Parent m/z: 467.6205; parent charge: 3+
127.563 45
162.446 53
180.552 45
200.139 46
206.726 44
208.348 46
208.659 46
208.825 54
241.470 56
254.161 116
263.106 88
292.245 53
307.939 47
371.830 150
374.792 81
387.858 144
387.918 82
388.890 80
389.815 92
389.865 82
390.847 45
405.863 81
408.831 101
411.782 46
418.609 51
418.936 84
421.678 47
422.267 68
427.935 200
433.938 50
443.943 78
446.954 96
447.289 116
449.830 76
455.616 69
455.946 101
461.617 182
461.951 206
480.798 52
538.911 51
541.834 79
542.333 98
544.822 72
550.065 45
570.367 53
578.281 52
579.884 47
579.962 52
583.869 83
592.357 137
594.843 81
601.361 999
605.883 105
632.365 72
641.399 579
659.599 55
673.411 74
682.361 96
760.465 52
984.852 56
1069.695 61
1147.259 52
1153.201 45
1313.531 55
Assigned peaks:
632.365  y6+
760.465  y7+ +K
544.822  y10++ +EKA
601.361  y11++ +L
443.943  y12+++ +K
200.139  b2+ +AK
570.367  b5+ +LEK
641.399  b6+ +A
605.883  b11++
592.357  y11-H2O++
461.617  precursor-H2O+++
461.951  precursor-NH3+++
Proposed sequence: AKLEKAKAKELAT
Reliability: confident, 99%
Formula: C62H113N17O19; Monoisotopic mass: 1399.8399 Da; Mass error: -0.1 ppm; Intensity explained: 41%; Bonds covered: 7 of 12; Protein: Large ribosomal subunit protein eL8 (RPL7A, P62424); Position in protein: 251-263; Species: Homo sapiens; Measured neutral mass: 1399.840 Da; Order not fixed by the main ion series: E4-K5, A8-L11, A12-T13

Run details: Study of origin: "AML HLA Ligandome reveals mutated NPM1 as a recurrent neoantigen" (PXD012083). The sample derives from Homo sapiens. Cell lysis, HLA class I capture with W6/32 or HLA-DR capture with L243 on Protein A Sepharose, acetic acid elution, MWCO filtration, C18 StageTip desalting; nanoLC-MS/MS on in-house C18 columns, Orbitrap Elite (patients) or Fusion Lumos (cell lines). There was no protease digestion in this experiment. Fragmented using CID.